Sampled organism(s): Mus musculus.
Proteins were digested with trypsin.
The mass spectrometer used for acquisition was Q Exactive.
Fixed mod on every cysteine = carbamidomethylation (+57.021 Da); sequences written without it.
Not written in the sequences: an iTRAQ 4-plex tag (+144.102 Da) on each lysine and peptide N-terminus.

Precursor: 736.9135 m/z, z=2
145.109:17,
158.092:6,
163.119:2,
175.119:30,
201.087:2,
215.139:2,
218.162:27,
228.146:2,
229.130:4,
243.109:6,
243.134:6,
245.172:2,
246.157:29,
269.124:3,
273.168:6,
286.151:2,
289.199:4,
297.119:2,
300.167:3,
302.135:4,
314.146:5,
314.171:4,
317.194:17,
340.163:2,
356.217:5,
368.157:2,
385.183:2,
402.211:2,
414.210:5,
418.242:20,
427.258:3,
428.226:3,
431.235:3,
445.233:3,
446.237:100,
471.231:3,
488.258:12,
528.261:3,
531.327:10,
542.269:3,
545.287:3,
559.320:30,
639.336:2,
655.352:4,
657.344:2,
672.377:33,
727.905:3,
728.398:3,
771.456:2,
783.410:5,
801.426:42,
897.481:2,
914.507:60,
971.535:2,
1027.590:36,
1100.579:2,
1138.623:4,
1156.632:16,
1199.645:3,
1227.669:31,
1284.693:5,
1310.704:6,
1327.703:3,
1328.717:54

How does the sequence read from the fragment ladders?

Precursor (2+) at m/z 736.9135: neutral mass 1471.812 Da.

y ions: C-terminus first, starting mass water plus a proton (19.018):
y1 175.119: +156.101 = R
y(n) 431.235: +256.116 = possibly Q + Q
y(n) 488.258: +57.023 = G
y(n) 672.377: +184.119 = possibly A + L/I (order not shown)
y(n) 801.426: +129.049 = E
y(n) 914.507: +113.081 = L/I
y(n) 1027.590: +113.083 = L/I
Whole peptide (MH+) minus the last y ion: 445.23 = an unresolved gap

b ions: N-terminus first, starting mass one proton (1.007):
b1 246.157: +245.150 = T with the terminal +144.10
b2 317.194: +71.037 = A
b3 446.237: +129.043 = E
b4 559.320: +113.083 = L/I
b(n) 1156.632: +597.312 = an unresolved gap
b(n) 1227.669: +71.037 = A
From the last b ion to the whole peptide (MH+, less water): 227.14 = possibly A + R, or L/I + N, or Q + V (order not shown)

b 1156.632 plus y 431.235 differs from the neutral mass plus two protons by 114.04 = N
b 1227.669 plus y 175.119 differs from the neutral mass plus two protons by 71.04 = A

So far the sequence reads TAELLE<gap 184.119>GNAAR, with masses in place of the unread parts. Leu and Ile weigh the same, so both are written L.

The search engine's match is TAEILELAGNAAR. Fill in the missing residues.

Gap 184.119 -> LA (184.121)
Calculated mass 1471.812 Da; observed 1471.812 Da.

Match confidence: firm, 99%
Peak labels:
145.109 cleaved tag
158.092 y1-NH3+
175.119 y1+
201.087 internal AE
215.139 internal EI-CO
218.162 a1+
228.146 y2-H2O+
229.130 y2-NH3+
243.109 internal AGN
243.134 internal EI
246.157 b1+
289.199 a2+
300.167 y3-NH3+
314.146 internal AGNA
314.171 internal AEI
317.194 b2+
356.217 internal EIL
414.210 y4-NH3+
418.242 a3+
427.258 internal AEIL
428.226 b3-H2O+
431.235 y4+
446.237 b3+
471.231 y5-NH3+
488.258 y5+
531.327 a4+
542.269 y6-NH3+
559.320 b4+
655.352 y7-NH3+
672.377 y7+
727.905 precursor-H2O++
728.398 precursor-NH3++
783.410 y8-H2O+
801.426 y8+
897.481 y9-NH3+
914.507 y9+
1027.590 y10+
1138.623 b10-H2O+
1156.632 b10+
1227.669 b11+